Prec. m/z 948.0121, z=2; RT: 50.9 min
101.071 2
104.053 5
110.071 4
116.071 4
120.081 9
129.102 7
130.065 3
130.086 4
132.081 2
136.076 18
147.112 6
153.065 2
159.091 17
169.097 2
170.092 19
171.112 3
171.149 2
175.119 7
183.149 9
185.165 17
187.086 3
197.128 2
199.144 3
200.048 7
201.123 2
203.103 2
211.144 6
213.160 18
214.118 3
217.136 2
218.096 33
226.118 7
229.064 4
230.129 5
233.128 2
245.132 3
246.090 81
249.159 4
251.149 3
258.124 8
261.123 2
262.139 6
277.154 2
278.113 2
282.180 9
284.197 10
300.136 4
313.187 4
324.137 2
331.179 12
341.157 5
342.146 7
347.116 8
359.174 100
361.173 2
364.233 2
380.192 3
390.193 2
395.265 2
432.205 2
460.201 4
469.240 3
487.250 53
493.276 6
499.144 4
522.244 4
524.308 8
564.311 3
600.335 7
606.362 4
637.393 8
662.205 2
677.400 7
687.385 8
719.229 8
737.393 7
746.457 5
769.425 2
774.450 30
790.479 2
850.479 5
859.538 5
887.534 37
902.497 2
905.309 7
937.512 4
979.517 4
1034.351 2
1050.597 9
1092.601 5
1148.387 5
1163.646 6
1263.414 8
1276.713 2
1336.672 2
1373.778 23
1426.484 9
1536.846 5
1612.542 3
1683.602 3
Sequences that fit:
1) NMLYPLALELHIPQDK, 0.99
Modified residues: none
Chemical formula: C87H139N21O24S
Precursor mass error: +3.9 ppm
Matched intensity: 59%
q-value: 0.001
Fragment ions:
ion	m/z
Q immonium	101.071
M immonium	104.053
H immonium	110.071
y1-H2O	129.102
y1-NH3	130.086
Y immonium	136.076
y1	147.112
internal PL-CO	183.149
internal PL	211.144
internal ML-CO	217.136
a2	218.096
internal PQ	226.118
b2-NH3	229.064
internal YP-CO	233.128
internal ML	245.132
b2	246.090
internal LY-CO	249.159
internal LH	251.149
internal YP	261.123
y2	262.139
internal LY	277.154
internal PLA	282.180
a3	331.179
b3-NH3	342.146
b3	359.174
internal LHI	364.233
internal ELH	380.192
y3	390.193
internal PLAL	395.265
y4-H2O	469.240
y4	487.250
internal LELH	493.276
b4	522.244
internal PLALE	524.308
y5	600.335
internal PLALEL	637.393
y12++	687.385
y6	737.393
y7	850.479
y8	979.517
y9	1092.601
y10	1163.646
y11	1276.713
y12	1373.778
y13	1536.846

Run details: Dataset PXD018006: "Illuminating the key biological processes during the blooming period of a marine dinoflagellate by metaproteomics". Species sampled: Prorocentrum donghaiense. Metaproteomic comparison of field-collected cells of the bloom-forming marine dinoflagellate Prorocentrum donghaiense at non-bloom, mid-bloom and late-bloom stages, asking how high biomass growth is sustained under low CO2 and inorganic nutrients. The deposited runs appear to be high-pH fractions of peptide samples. Sample details: material: cells (field phytoplankton); setting: coastal sea, dinoflagellate bloom area; extract: tryptic peptides, high-pH reversed-phase fraction. Cleaved with trypsin. Measured on Q Exactive HF (HCD).